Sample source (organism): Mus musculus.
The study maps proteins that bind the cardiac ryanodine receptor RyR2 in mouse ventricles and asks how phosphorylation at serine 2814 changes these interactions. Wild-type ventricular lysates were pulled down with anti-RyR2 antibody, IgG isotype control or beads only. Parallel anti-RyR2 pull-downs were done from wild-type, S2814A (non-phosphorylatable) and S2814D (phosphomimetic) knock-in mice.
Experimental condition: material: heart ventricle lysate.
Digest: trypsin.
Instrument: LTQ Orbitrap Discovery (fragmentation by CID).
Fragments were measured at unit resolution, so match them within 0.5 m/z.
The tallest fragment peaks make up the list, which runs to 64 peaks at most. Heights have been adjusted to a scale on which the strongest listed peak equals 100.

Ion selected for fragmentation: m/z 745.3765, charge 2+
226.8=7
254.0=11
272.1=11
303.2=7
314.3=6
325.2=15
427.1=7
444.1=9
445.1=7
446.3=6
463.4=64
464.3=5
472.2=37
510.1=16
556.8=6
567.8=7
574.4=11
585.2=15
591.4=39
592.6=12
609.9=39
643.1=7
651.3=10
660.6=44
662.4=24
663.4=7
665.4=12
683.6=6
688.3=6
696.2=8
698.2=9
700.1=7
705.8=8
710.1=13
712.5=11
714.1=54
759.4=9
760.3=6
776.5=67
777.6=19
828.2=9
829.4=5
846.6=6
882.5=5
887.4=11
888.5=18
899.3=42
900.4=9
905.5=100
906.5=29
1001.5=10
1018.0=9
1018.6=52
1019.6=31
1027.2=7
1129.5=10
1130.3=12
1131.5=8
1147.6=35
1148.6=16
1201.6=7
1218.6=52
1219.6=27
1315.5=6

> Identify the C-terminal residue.
It is arginine (R).

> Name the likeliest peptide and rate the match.
(cam)-LTAEIENAKC(cam)QR - probable, 90%

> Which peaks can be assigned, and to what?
{"272.1": "b2", "303.2": "y2", "325.2": "b3-18", "444.1": "a4 or y7-18^2", "463.4": "y3", "464.3": "y3 iso1", "472.2": "b4", "510.1": "y8^2", "574.4": "y9^2 or y4-17", "585.2": "b5", "591.4": "y4", "609.9": "y10^2", "651.3": "y11-18^2", "660.6": "y11^2", "662.4": "y5", "663.4": "y5 iso1", "759.4": "y6-17", "760.3": "y6-17 iso1", "776.5": "y6", "777.6": "y6 iso1", "828.2": "b7", "829.4": "b7 iso1", "882.5": "b8-17", "887.4": "y7-18", "888.5": "y7-17", "899.3": "b8", "900.4": "b8 iso1", "905.5": "y7", "906.5": "y7 iso1", "1001.5": "y8-17", "1018.6": "y8", "1019.6": "y8 iso1", "1147.6": "y9", "1148.6": "y9 iso1", "1201.6": "y10-17", "1218.6": "y10", "1219.6": "y10 iso1", "1315.5": "b11"}

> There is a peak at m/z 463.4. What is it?
What appears at m/z 463.4 is y3, namely the last 3 residues (CQR), charge 1+.